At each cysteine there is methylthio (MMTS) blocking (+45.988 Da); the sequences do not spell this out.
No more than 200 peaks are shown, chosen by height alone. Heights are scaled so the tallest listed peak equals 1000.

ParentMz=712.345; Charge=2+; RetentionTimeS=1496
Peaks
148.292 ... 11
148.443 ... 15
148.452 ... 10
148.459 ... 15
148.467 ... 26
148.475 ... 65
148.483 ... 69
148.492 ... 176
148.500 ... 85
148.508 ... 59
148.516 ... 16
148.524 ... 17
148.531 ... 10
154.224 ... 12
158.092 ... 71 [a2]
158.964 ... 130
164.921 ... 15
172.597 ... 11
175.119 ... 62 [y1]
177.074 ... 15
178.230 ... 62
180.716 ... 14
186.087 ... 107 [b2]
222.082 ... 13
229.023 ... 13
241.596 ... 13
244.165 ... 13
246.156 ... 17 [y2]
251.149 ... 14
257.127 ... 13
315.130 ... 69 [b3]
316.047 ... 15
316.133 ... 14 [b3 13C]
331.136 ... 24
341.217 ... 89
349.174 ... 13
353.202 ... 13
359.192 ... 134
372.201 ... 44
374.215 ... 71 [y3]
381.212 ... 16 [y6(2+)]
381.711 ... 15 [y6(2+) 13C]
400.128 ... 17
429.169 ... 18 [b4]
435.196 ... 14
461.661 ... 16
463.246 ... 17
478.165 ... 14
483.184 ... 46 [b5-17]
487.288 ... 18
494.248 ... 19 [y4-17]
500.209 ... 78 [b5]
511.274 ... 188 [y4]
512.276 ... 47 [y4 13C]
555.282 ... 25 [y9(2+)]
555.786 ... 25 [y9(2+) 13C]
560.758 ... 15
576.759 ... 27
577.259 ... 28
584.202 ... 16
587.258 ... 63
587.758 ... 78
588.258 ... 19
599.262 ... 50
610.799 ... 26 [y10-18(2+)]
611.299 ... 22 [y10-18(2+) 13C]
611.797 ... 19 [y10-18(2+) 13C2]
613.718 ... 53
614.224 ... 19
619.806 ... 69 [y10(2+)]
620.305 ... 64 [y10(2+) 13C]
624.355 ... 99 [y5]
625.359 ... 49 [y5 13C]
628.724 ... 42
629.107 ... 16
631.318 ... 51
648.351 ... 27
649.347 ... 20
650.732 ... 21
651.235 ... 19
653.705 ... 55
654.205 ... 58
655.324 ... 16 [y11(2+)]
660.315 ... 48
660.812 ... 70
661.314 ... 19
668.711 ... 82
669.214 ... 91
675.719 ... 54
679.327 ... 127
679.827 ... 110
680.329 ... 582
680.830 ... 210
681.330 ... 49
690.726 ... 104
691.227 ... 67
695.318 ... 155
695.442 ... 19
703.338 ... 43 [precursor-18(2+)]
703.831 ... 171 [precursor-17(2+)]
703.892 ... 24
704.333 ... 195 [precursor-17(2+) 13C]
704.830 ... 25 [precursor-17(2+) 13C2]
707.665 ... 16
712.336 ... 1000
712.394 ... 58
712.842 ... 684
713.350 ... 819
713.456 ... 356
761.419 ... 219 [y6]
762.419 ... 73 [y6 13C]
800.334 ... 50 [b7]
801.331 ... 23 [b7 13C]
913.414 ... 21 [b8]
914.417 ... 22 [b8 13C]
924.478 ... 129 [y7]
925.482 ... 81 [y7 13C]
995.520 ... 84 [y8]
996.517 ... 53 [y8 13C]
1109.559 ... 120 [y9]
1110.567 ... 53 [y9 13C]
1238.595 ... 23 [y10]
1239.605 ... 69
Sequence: NAENAYHIHQAR (99%)
PTMs: none
Elemental formula: C60H90N22O19
Monoisotopic mass: 1422.6753 Da
Share of listed intensity explained: 28%
Backbone bonds with an ion: 11 of 11
Protein: Chromatin-remodeling ATPase INO80 (Ino80, Q6ZPV2)
Residues: 456-467
Organism: Mus musculus
Measured neutral mass: 1422.675 Da
Order not fixed by the main ion series: none

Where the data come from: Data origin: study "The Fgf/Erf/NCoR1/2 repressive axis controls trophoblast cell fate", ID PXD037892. The sample was sourced from Mus musculus. Sample conditions: strain: TSGFP trophoblast stem cell line; material: trophoblast stem cells; genotype: Tbl1x-3xFlag overexpression; treatment: PD0325901; dose: 3 µM; extract: anti-FLAG co-immunoprecipitation of nuclear extract, on-bead digest; method: Orbitrap Fusion Lumos. Enzyme: trypsin. The method of fragmentation was HCD.